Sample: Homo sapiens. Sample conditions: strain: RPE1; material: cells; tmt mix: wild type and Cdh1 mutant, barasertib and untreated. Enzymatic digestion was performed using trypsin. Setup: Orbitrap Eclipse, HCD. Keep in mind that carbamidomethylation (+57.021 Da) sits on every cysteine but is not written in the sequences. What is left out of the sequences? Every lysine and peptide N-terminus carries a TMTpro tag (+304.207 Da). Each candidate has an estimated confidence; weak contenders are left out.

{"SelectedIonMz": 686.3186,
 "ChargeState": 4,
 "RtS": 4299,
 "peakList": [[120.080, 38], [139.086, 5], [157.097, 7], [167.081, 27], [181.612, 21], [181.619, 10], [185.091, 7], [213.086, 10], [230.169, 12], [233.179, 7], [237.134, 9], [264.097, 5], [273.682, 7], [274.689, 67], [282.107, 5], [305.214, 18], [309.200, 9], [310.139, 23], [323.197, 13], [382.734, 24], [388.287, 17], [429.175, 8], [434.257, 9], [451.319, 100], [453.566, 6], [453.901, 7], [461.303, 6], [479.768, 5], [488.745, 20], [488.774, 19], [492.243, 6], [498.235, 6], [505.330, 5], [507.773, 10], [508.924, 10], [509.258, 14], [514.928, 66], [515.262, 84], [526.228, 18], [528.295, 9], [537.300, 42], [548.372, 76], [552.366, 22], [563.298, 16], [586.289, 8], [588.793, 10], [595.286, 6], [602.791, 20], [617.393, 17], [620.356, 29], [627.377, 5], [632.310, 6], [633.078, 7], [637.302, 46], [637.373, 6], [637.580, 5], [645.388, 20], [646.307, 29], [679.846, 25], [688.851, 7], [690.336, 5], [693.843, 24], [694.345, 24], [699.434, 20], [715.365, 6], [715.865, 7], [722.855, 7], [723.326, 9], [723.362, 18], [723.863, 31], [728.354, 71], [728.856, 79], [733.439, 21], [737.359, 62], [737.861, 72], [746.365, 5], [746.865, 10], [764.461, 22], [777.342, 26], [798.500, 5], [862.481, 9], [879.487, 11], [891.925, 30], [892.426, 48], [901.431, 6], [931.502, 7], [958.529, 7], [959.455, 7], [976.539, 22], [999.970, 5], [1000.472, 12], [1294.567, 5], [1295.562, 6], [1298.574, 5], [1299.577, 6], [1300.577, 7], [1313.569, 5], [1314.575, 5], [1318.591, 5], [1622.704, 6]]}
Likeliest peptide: EECPRPMS[Phospho]ISPPDFS[Phospho]PK
Confidence in the match: 0.75
Could also be: EECPRPMSIS[Phospho]PPDFS[Phospho]PK, probability 0.20
Species: Homo sapiens
Peaks accounted for, assuming the first: 451.319: y1 +K, 548.372: y2 +P, 274.689: y2++, 715.365: y3 +S[Phospho], 586.289: y7++, 434.257: b1 +E, 563.298: b2 +E, 723.326: b3 +C, 488.745: b5++ +PR, 602.791: b7++ +PM, 617.393: y3-H3PO4, 309.200: y3-H3PO4++, 764.461: y4-H3PO4, 382.734: y4-H3PO4++, 879.487: y5-H3PO4, 976.539: y6-H3PO4, 488.774: y6-H3PO4++, 537.300: y7-H3PO4++, 959.455: b5-NH3, 637.302: b8-H3PO4++, 693.843: b9-H3PO4++, 737.359: b10-H3PO4++, 777.342: b10-H2O++, 891.925: b13-H3PO4++, 310.139: int(PPD), 120.080: immonium F, 305.214: intact tag, 694.345: b9-H3PO4++ M+1, 737.861: b10-H3PO4++ M+1, 892.426: b13-H3PO4++ M+1